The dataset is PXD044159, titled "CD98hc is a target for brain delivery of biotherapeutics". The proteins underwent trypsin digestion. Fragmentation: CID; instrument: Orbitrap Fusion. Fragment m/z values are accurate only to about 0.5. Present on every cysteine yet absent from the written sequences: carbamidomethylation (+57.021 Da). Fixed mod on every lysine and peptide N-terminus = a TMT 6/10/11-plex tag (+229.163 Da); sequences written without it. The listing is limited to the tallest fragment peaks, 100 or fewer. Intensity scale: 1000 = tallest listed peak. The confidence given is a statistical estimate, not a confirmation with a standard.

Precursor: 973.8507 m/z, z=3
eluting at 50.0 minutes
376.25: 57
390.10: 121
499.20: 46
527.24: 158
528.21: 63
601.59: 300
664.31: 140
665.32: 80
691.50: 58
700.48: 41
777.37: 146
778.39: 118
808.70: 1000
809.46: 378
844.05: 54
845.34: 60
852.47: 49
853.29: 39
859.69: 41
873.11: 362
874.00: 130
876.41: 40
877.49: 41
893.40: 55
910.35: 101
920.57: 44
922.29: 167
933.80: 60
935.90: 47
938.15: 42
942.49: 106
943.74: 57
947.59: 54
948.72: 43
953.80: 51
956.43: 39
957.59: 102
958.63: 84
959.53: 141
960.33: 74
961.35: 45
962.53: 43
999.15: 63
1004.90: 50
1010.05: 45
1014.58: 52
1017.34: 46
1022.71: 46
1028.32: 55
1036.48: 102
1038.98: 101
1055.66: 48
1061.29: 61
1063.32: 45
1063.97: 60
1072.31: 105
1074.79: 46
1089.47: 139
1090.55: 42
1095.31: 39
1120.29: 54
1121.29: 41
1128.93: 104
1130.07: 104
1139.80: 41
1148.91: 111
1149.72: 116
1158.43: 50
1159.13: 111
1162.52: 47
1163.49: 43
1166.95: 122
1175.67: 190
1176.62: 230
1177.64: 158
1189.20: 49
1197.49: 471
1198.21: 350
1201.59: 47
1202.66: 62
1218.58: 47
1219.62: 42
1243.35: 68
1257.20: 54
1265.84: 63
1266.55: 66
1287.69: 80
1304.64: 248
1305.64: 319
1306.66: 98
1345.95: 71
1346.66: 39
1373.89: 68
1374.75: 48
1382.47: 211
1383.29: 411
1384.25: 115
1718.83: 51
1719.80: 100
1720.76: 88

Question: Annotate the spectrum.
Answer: 808.70 = b10++; 1197.49 = y17++; 873.11 = b11++; 601.59 = b6++; 1304.64 = y9; 1175.67 = y8; 527.24 = b2; 777.37 = y4; 959.53 = y6-H2O; 664.31 = y3; 390.10 = b1; 1148.91 = y16++; 1072.31 = b15++; 1128.93 = b16++; 1038.98 = y14++; 665.32 = y3 13C; 960.33 = y6-H2O 13C; 528.21 = b2 13C; 1265.84 = y18++; 376.25 = y1; 1718.83 = y13; 1201.59 = b6; 499.20 = a2; 700.48 = b8++; 876.41 = y5

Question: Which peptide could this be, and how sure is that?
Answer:
  CHPGYKPTTDEPTTVICQK: near certain, 99%